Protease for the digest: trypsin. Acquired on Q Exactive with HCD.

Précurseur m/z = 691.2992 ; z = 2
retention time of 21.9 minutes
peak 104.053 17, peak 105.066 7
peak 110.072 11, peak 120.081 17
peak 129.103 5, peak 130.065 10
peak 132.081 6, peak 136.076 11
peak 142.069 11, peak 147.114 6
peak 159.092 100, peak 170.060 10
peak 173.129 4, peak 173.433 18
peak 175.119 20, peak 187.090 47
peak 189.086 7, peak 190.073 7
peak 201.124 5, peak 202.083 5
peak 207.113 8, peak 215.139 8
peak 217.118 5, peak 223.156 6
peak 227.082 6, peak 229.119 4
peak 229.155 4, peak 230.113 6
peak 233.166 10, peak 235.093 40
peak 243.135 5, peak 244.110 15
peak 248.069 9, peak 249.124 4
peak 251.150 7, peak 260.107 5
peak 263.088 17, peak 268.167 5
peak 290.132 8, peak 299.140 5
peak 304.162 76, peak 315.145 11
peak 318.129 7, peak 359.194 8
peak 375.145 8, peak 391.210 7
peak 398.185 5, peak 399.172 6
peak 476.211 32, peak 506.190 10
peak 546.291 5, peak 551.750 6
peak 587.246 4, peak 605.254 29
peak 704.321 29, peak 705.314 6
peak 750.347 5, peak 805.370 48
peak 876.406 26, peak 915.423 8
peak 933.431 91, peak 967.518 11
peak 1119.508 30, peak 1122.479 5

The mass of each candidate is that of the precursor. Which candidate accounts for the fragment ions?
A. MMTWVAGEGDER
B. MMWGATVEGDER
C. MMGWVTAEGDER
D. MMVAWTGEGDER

B = MMWGATVEGDER. b and y ions that find a matching peak: 6 for A, 11 for B, 8 for C and 6 for D.

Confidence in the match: secure
Annotated peaks:
  159.092 imm W
  933.431 y9
  304.162 y2
  805.370 y7
  235.093 a2
  476.211 y4
  1119.508 y10
  605.254 y5
  704.321 y6
  876.406 y8
  175.119 y1
  263.088 b2
  104.053 imm M
  244.110 internal-WG
  315.145 internal-WGA
  506.190 b4
  915.423 y9-H2O
  290.132 internal-MW-CO
  318.129 internal-MW
  230.113 internal-GAT
  551.750 y10-NH3++
  201.124 internal-TV
  587.246 y5-H2O
  229.119 internal-VE
  173.129 internal-TV-CO